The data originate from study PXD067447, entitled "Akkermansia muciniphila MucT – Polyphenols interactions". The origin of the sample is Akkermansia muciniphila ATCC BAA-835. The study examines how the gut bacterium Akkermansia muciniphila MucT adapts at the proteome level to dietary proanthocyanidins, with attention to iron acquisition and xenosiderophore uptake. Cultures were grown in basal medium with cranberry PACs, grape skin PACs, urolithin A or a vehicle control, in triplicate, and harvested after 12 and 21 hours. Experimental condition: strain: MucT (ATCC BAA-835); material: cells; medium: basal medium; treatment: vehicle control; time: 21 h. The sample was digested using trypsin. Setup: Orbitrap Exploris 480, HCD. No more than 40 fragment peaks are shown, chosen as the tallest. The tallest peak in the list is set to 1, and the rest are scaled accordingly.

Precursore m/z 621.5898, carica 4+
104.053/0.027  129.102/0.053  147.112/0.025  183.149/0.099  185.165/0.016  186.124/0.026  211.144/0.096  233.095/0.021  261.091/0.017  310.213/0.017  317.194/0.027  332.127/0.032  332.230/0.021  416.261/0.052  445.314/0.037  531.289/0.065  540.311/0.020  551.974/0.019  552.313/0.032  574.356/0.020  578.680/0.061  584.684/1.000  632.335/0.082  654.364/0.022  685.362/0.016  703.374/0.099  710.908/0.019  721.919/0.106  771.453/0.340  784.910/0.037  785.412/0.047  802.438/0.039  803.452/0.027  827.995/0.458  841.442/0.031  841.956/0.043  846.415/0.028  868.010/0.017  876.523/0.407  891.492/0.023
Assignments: 317.194 y_3 | 416.261 y_4 | 531.289 y_5 | 632.335 y_6 | 703.374 y_7 | 802.438 y_8 | 261.091 b_2 | 332.127 b_3 | 784.910 b_14 2+ | 841.442 b_15 2+ | 685.362 y_7-H2O | 785.412 y_8-NH3 | 233.095 a_2 | 104.053 immonium M
Plausible peptides:
  MEALKGFKSGKYDILVATDVAAR	high, 90%
Precursor mass error: +1.9 ppm | Cleavages seen: 9 of 22 | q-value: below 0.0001 | Source protein: DEAD/DEAH box helicase domain protein (Amuc_2025, B2UP64) | Location: 280-302 | Order not shown by the fragments: M1-E2, L4-I14, A21-R23